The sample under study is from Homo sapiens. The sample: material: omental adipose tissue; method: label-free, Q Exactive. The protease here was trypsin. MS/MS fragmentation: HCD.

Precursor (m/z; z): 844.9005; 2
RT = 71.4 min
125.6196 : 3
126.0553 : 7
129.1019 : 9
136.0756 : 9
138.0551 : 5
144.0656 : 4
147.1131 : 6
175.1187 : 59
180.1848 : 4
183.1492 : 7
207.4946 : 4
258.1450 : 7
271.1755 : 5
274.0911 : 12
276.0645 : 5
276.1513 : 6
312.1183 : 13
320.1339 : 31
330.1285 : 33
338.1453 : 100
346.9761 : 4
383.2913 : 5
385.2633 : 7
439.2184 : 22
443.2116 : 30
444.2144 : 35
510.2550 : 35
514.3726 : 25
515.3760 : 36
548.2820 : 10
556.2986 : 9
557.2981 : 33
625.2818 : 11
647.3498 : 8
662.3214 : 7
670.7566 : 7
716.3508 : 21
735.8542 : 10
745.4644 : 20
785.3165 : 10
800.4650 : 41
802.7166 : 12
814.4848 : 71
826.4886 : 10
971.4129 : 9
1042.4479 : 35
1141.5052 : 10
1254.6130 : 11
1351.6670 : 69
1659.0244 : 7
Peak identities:
129.1019 y1-H2O
136.0756 Y immonium
147.1131 y1
258.1450 y2-H2O
276.0645 int(C[+57.0215]N[+0.9840])
320.1339 b3-H2O
338.1453 b3
439.2184 y3
510.2550 y4
548.2820 b5
625.2818 y5
647.3498 b6
735.8542 y13-H2O^2
785.3165 y6
971.4129 y8
1042.4479 y9
1254.6130 y11
Possible sequences:
- EAHPLVASVC[+57.0215]N[+0.9840]AYEK [0.99]
Modifications: carbamidomethylation on C10 and deamidation on N11
Formula: C73H113N19O25S
Theoretical neutral mass: 1687.7876 Da
Matched intensity: 34%
Bond coverage: 10 of 14
Protein's organism: Homo sapiens
Neutral mass: 1687.786 Da